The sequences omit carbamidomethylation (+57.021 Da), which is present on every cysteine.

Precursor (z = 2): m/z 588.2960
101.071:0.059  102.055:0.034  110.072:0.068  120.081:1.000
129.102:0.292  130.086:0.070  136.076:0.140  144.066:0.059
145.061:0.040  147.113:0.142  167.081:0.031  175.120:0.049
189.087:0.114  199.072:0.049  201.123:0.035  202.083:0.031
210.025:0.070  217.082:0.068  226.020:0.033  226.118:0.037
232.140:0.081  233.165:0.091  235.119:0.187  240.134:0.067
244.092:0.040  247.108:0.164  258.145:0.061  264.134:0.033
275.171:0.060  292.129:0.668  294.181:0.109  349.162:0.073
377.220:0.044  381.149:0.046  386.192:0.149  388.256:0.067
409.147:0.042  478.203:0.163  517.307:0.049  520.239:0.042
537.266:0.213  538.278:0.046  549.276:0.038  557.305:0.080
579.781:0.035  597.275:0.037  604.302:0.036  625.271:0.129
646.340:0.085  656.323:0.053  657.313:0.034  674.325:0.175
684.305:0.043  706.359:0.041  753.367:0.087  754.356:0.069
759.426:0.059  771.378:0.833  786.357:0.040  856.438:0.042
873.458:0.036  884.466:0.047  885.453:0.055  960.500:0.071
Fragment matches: 120.081 = immonium F; 771.378 = y_6; 292.129 = b_3; 129.102 = y_1-18; 537.266 = y_4; 235.119 = internal-PH; 674.325 = y_5; 478.203 = internal-PHNE; 386.192 = y_6(2+); 147.113 = y_1; 625.271 = internal-PHNEF; 294.181 = y_2; 753.367 = b_7; 349.162 = internal-PHN; 130.086 = y_1-17; 754.356 = y_6-17; 110.072 = immonium H; 884.466 = y_7; 381.149 = internal-HNE; 520.239 = y_4-17; 145.061 = b_2; 244.092 = internal-NE; 579.781 = p-17(2+); 102.055 = immonium E; 264.134 = a_3
Putative peptide: SGFIPHNEFK
Assignment confidence: 0.99
PTMs: none; Monoisotopic mass: 1174.5771 Da; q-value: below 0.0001; Order not fixed by the main ion series: S1-G2

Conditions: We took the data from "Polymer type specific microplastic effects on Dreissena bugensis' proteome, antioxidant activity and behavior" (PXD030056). The sample originates from Dreissena rostriformis bugensis. Conditions of this sample: material: digestive gland. The digesting enzyme was trypsin. These spectra were measured on Q Exactive HF-X.